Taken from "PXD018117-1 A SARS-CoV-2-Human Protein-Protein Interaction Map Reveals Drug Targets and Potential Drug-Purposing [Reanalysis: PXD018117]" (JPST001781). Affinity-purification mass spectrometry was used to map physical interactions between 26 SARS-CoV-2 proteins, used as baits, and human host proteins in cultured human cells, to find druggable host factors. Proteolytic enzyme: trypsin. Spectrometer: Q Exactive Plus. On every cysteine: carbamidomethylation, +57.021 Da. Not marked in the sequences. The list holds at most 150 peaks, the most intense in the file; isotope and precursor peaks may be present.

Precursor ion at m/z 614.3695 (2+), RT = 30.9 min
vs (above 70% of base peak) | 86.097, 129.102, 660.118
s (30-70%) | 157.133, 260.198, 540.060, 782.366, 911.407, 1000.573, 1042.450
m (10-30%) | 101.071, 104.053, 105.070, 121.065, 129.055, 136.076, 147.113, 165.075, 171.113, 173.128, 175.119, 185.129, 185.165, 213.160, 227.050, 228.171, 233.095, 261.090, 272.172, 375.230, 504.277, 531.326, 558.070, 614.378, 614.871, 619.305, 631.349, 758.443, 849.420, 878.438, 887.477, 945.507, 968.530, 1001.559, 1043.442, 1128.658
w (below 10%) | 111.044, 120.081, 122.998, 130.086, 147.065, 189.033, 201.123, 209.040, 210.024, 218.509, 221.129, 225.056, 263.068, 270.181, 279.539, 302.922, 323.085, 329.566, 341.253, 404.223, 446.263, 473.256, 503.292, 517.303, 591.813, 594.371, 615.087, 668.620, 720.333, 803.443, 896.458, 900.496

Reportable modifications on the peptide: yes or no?
No reportable modification.

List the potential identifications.
1. VKLEQIAADIK, near certain, 99%

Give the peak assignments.
y1 +K: 147.113
y2 +I: 260.198
y3 +D: 375.230
y4 +A: 446.263
y5 +A: 517.303
y7 +QI: 758.443
y8 +E: 887.477
y9 +L: 1000.573
y10 +K: 1128.658
b2 +VK: 228.171
b3 +L: 341.253
b9: 968.530
y1-H2O: 129.102
y1-NH3: 130.086
immonium L/I: 86.097
immonium Q: 101.071
Likely interfering peptide: ALMEYDESLR, 2+, precursor 613.79. Ions: y1 175.119, b2 185.129, y4 504.277, y5 619.305, y6 782.366, y7 911.407, y8 1042.450